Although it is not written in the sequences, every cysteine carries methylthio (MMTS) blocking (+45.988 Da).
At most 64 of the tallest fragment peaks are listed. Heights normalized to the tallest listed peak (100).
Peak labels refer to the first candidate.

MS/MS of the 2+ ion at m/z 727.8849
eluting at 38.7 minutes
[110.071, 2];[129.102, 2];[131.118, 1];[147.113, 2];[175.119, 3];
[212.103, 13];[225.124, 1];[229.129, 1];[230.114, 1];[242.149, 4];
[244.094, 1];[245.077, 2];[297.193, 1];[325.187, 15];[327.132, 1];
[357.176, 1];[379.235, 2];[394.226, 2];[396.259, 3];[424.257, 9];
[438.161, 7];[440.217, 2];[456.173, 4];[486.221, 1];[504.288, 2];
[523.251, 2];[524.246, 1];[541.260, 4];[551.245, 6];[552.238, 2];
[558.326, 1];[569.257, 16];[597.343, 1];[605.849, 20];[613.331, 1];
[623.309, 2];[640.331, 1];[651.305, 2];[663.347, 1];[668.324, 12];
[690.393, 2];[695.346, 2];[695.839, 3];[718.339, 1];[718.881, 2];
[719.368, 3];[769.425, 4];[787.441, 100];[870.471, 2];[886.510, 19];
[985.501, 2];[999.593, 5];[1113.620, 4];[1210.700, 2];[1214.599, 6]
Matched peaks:
175.119	y1
212.103	internal PN
245.077	b2
325.187	internal PNL
327.132	internal DPN
394.226	y7^2
424.257	internal PNLV
438.161	b4-H2O
440.217	internal DPNL
456.173	b4
504.288	y4
541.260	a5
551.245	b5-H2O
552.238	b5-NH3
569.257	b5
597.343	y11-NH3^2
605.849	y11^2
613.331	internal PSVSNK
640.331	a6
651.305	b6-NH3
668.324	b6
690.393	y6
718.881	prec-H2O^2
719.368	prec-NH3^2
769.425	y7-H2O
787.441	y7
886.510	y8
999.593	y9
1210.700	y11
Top hit: EDPNLVPSVSNKR
P(correct): 99%
Alternatives: none
Formula: C61H103N19O22
Theoretical neutral mass: 1453.7525 Da
Error: +1.9 ppm
Explained intensity: 83%
Bond coverage: 7 of 12
Organism: Rattus norvegicus
Measured neutral mass: 1453.755 Da
Order not shown by the fragments: E1-D2, P3-N4, S8-V9, S10-K12

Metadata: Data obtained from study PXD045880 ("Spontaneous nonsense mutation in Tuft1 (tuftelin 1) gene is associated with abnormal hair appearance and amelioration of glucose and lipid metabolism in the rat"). The sample originates from Rattus norvegicus. Digested with trypsin. Run on Orbitrap Exploris 480, fragmented with HCD.